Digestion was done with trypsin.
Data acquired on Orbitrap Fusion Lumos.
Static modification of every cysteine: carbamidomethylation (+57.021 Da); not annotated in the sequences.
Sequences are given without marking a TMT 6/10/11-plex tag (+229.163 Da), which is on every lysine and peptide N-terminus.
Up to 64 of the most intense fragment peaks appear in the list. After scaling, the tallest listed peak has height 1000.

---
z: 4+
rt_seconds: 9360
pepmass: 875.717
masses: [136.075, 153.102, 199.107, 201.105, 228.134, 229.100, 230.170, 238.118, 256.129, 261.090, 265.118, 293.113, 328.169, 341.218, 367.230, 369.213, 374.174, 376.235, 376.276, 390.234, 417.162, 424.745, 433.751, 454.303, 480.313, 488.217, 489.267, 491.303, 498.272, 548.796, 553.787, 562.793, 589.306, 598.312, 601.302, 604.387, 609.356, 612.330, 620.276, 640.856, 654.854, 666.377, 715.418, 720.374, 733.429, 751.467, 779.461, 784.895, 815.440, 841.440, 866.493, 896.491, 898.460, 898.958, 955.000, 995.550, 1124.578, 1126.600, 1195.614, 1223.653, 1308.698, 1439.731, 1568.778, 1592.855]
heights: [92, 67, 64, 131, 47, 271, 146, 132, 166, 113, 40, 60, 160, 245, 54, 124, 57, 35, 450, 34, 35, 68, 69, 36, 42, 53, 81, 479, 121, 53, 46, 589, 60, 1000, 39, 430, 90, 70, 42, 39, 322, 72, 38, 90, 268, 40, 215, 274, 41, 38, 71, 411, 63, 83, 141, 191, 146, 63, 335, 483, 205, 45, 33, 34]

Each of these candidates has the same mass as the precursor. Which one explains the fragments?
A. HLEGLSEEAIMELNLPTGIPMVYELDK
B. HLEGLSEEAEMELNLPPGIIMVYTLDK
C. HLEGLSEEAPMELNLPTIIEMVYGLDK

A (HLEGLSEEAIMELNLPTGIPMVYELDK). Totals of matched b and y ions: 30 for A, 17 for B and 18 for C.

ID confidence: 0.99
Marked peaks:
- 598.31: b9^2+
- 562.79: b8^2+
- 1223.65: y8
- 491.30: y2
- 376.28: y1
- 604.39: y3
- 896.49: y5
- 1195.61: b9
- 654.85: b10^2+
- 784.90: b12^2+
- 229.10: int. PM
- 733.43: y4
- 341.22: int. LNL
- 779.46: b5
- 1308.70: b10
- 256.13: int. PTG
- 328.17: int. PMV
- 1124.58: b8
- 230.17: intact tag
- 955.00: b15^2+
- 238.12: int. PTG-H2O
- 201.11: int. PM-CO
- 369.21: int. LPTG
- 498.27: b7^2+
- 261.09: int. ME
- 136.08: Y immonium
- 720.37: b11^2+
- 609.36: b3
- 898.96: b14^2+ 13C
- 489.27: b7-H2O^2+
- 666.38: b4
- 866.49: b6
- 612.33: y8^2+
- 433.75: b6^2+
- 424.75: b6-H2O^2+
- 199.11: int. PT
- 898.46: b14^2+
- 1126.60: y7
- 589.31: b9-H2O^2+
- 293.11: int. YE
- 374.17: int. IME
- 367.23: b1
- 488.22: int. MELN
- 228.13: int. LN
- 553.79: b8-H2O^2+
- 1439.73: b11
- 620.28: int. PMVYE
- 480.31: b2
- 751.47: a5
- 265.12: int. YE-CO
- 715.42: y4-H2O
- 841.44: b13^2+
- 417.16: int. SEEA
- 390.23: b5^2+
- 1568.78: b12